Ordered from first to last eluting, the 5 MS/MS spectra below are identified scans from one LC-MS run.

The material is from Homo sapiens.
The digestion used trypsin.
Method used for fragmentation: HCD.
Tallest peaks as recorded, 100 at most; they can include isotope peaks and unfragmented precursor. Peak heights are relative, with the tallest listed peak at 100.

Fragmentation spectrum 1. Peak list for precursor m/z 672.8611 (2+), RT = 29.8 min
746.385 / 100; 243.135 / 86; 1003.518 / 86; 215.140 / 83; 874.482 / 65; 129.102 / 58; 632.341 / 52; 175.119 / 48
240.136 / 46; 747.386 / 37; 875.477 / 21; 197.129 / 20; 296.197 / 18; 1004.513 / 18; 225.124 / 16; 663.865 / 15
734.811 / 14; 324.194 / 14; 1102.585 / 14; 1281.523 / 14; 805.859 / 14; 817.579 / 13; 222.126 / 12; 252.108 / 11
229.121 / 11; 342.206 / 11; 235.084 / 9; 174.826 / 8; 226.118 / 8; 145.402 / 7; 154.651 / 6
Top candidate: ELVEKNSQLER
Estimated probability: 99%
Modified residues: none
Order not shown by the fragments: E1-L2, S7-E10
Peak labels:
m/z 175.12: y1
m/z 215.14: a2
m/z 225.12: b2-H2O
m/z 229.12: internal VE
m/z 243.14: b2
m/z 324.19: b3-H2O
m/z 342.21: b3
m/z 632.34: y5
m/z 663.87: precursor-H2O 2+
m/z 746.39: y6
m/z 747.39: y6 13C
m/z 874.48: y7
m/z 875.48: y7 13C
m/z 1003.52: y8
m/z 1004.51: y8 13C
m/z 1102.59: y9

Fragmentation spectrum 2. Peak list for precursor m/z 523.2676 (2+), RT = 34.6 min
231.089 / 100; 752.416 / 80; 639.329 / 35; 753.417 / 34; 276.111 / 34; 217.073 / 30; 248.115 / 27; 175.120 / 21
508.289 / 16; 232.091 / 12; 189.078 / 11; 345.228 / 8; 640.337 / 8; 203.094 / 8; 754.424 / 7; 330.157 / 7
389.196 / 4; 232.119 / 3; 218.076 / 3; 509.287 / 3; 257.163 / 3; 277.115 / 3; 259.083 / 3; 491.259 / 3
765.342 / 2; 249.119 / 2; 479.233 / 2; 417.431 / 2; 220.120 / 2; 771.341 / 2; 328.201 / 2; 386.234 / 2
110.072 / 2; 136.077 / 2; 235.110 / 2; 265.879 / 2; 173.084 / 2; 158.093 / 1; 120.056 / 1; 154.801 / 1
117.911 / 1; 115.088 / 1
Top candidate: (ac)-NHLMYAVR
Estimated probability: 99%
Modified residues: acetylation on the N-terminus
Order not shown by the fragments: N1-H2, A6-V7
Peak labels:
m/z 110.07: immonium H
m/z 136.08: immonium Y
m/z 158.09: y1-NH3
m/z 175.12: y1
m/z 235.11: internal YA
m/z 257.16: y2-NH3
m/z 276.11: b2-H2O
m/z 277.12: b2-H2O 13C
m/z 328.20: y3-NH3
m/z 345.23: y3
m/z 389.20: b3-H2O
m/z 479.23: internal LMYA
m/z 491.26: y4-NH3
m/z 508.29: y4
m/z 639.33: y5
m/z 640.34: y5 13C
m/z 752.42: y6
m/z 753.42: y6 13C
m/z 754.42: y6 13C2

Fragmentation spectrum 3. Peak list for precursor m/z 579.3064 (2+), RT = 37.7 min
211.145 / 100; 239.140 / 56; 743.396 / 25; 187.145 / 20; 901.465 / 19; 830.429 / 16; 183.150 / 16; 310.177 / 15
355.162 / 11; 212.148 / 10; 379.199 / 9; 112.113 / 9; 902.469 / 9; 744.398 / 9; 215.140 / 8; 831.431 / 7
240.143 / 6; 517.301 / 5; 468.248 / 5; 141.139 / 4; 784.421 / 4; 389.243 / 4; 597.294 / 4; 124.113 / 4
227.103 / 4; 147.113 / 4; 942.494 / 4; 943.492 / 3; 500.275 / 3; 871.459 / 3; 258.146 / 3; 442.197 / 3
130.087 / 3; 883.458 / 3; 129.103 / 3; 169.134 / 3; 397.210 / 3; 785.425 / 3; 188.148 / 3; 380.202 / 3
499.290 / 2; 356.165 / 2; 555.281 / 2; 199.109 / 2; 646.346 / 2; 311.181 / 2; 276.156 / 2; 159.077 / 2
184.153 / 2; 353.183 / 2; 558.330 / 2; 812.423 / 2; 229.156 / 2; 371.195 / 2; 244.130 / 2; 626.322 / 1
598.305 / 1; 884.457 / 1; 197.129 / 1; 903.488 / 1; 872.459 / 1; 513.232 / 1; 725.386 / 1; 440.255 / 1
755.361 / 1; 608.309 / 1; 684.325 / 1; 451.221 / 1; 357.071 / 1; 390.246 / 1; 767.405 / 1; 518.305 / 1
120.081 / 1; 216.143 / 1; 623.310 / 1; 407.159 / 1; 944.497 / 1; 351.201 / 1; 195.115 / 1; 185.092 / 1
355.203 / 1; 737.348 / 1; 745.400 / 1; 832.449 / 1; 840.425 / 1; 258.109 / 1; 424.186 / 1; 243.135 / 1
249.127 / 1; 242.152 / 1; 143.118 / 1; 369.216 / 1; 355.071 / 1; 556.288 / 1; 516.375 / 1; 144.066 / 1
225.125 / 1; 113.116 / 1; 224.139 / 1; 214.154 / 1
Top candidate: (ac)-TLASPEQLEK
Estimated probability: 99%
Modified residues: acetylation on the N-terminus
Order not shown by the fragments: none
Peak labels:
m/z 129.10: y1-H2O
m/z 130.09: y1-NH3
m/z 144.07: b1
m/z 147.11: y1
m/z 159.08: internal AS
m/z 185.09: internal SP
m/z 199.11: internal PE-CO
m/z 214.15: internal QL-CO
m/z 215.14: internal LE-CO
m/z 216.14: internal LE-CO 13C
m/z 225.13: internal LE-H2O
m/z 227.10: internal PE
m/z 229.16: a2
m/z 239.14: b2-H2O
m/z 240.14: b2-H2O 13C
m/z 242.15: internal QL
m/z 243.14: internal LE
m/z 258.11: internal EQ
m/z 258.15: y2-H2O
m/z 276.16: y2
m/z 310.18: b3-H2O
m/z 311.18: b3-H2O 13C
m/z 353.18: internal EQL-H2O
m/z 355.16: internal PEQ
m/z 356.17: internal PEQ 13C
m/z 369.22: internal LASP
m/z 371.20: internal EQL
m/z 389.24: y3
m/z 390.25: y3 13C
m/z 397.21: b4-H2O
m/z 442.20: internal SPEQ
m/z 468.25: internal PEQL
m/z 499.29: y4-H2O
m/z 500.28: y4-NH3
m/z 517.30: y4
m/z 518.31: y4 13C
m/z 597.29: internal PEQLE
m/z 623.31: b6-H2O
m/z 646.35: y5
m/z 725.39: y6-H2O
m/z 743.40: y6
m/z 744.40: y6 13C
m/z 745.40: y6 13C2
m/z 812.42: y7-H2O
m/z 830.43: y7
m/z 831.43: y7 13C
m/z 883.46: y8-H2O
m/z 884.46: y8-H2O 13C
m/z 901.47: y8
m/z 902.47: y8 13C

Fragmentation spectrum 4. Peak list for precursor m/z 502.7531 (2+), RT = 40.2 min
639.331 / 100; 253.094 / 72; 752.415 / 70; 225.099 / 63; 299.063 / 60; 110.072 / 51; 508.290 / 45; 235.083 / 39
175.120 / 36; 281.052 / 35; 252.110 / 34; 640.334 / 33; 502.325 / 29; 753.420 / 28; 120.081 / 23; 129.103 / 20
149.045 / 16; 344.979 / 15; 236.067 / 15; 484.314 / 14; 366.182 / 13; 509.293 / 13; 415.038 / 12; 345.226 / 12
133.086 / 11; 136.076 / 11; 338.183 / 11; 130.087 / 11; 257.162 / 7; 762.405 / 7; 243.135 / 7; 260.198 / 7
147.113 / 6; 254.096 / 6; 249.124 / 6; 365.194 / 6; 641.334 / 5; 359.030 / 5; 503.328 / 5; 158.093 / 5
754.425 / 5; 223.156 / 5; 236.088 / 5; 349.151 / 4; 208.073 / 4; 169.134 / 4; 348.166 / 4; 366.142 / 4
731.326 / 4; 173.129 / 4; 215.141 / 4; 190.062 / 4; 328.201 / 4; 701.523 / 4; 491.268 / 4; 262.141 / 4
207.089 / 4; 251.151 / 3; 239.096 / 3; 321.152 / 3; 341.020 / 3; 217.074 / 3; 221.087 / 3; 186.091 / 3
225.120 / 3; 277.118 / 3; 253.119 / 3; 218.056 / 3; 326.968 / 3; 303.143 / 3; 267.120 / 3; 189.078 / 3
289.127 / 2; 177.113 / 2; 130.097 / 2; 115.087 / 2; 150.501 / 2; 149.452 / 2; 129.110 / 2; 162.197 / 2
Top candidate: N(deam)HLMYAVR
Estimated probability: 99%
Modified residues: deamidation on N1
Order not shown by the fragments: N1-H2
Peak labels:
m/z 110.07: immonium H
m/z 136.08: immonium Y
m/z 158.09: y1-NH3
m/z 175.12: y1
m/z 223.16: internal HL-CO
m/z 225.10: a2
m/z 235.08: b2-H2O
m/z 236.07: b2-NH3
m/z 236.09: b2-H2O 13C
m/z 251.15: internal HL
m/z 253.09: b2
m/z 254.10: b2 13C
m/z 257.16: y2-NH3
m/z 328.20: y3-NH3
m/z 338.18: a3
m/z 345.23: y3
m/z 348.17: b3-H2O
m/z 349.15: b3-NH3
m/z 366.18: b3
m/z 491.27: y4-NH3
m/z 508.29: y4
m/z 509.29: y4 13C
m/z 639.33: y5
m/z 640.33: y5 13C
m/z 641.33: y5 13C2
m/z 731.33: b6
m/z 752.42: y6
m/z 753.42: y6 13C
m/z 754.43: y6 13C2

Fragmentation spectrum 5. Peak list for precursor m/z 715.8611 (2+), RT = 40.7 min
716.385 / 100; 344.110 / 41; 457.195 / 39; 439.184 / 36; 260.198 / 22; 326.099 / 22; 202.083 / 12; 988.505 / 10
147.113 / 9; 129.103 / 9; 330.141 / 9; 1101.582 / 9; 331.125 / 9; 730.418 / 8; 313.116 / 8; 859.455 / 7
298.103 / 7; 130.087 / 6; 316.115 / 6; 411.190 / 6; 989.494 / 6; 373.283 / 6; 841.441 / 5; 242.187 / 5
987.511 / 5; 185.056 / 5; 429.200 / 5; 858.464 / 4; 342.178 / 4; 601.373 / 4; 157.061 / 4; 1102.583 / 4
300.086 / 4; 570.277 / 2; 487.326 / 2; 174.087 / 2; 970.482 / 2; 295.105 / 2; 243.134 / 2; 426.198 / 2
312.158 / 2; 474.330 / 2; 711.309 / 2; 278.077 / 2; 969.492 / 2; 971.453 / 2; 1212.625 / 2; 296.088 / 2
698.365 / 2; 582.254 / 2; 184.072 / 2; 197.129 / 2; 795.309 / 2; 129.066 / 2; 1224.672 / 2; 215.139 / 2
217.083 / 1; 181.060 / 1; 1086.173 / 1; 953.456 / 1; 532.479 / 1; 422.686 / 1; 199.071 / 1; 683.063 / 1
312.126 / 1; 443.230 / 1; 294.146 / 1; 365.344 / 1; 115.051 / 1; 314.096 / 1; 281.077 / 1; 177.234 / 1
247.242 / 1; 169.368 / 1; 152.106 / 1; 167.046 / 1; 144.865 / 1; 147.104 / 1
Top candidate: NSQLEQ(deam)ENNLLK
Estimated probability: 99%
Modified residues: deamidation on Q6
Order not shown by the fragments: N1-S2
Peak labels:
m/z 129.10: y1-H2O
m/z 130.09: y1-NH3
m/z 147.11: y1
m/z 174.09: a2
m/z 184.07: b2-H2O
m/z 185.06: b2-NH3
m/z 202.08: b2
m/z 242.19: y2-H2O
m/z 260.20: y2
m/z 313.12: b3-NH3
m/z 330.14: b3
m/z 342.18: internal NNL
m/z 373.28: y3
m/z 426.20: b4-NH3
m/z 443.23: b4
m/z 487.33: y4
m/z 601.37: y5
m/z 730.42: y6
m/z 841.44: y7-H2O
m/z 859.46: y7
m/z 970.48: y8-H2O
m/z 988.51: y8
m/z 1101.58: y9
m/z 1102.58: y9 13C
m/z 1212.63: y10-NH3